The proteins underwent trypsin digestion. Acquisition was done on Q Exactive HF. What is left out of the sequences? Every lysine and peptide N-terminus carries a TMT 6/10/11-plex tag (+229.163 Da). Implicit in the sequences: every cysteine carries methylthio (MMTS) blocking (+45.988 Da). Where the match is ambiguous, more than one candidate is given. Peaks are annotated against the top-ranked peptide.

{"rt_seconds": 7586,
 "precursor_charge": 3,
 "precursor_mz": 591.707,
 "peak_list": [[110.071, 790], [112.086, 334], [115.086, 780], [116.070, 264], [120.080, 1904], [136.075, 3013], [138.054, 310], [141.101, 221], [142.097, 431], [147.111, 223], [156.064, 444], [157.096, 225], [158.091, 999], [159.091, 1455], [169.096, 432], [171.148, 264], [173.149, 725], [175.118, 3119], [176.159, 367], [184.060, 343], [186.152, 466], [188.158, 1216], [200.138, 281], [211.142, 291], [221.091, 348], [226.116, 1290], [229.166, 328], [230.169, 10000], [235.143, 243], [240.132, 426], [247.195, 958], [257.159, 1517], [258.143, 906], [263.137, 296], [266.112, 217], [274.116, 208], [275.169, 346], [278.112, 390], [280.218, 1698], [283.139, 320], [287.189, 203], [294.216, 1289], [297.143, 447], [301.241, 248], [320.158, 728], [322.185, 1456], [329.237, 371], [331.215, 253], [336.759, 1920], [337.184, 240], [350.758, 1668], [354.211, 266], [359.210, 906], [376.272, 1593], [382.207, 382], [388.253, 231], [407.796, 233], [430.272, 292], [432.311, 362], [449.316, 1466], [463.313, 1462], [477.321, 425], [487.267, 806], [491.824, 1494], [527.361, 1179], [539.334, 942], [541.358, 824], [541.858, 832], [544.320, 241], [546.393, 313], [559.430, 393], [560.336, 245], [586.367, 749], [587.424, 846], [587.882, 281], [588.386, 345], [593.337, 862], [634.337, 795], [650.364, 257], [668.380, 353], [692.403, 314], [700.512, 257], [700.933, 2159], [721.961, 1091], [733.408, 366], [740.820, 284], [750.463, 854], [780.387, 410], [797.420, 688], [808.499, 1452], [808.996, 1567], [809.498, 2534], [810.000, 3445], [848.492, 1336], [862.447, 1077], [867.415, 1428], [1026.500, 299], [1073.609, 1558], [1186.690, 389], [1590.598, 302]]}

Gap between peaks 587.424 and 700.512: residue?
Difference 113.088, in line with leucine or isoleucine (L/I) (residue mass 113.084).

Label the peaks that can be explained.
112.086	immonium R-NH3
136.075	immonium Y
158.091	y1-NH3
175.118	y1
230.169	whole tag
257.159	y2-NH3
283.139	int. PQG
294.216	b1²⁺
320.158	int. VYG
350.758	b2²⁺
382.207	int. PQGV
430.272	y4
463.313	b4²⁺
491.824	b5²⁺
541.358	b6²⁺
541.858	b6²⁺ isotope
559.430	a1
587.424	b1
593.337	y5
692.403	y6
700.512	b2
700.933	b9²⁺
750.463	b10²⁺
848.492	y8
1073.609	y10
1186.690	y11

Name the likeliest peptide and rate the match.
#1 KLPQGVVYGVVR	firm, 99%

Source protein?
Myocardial zonula adherens protein (Myzap, Q5EB94, Rattus norvegicus), residues 66 to 77; it is shared, with other genes numbering 2.

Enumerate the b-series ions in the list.
b1, b2, b4, b5, b6, b9 and b10.

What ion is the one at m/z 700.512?
For m/z 700.512, the assignment is b2: the first 2 residues (KL), charge 1+.

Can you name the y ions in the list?
y1, y4, y5, y6, y8, y10 and y11.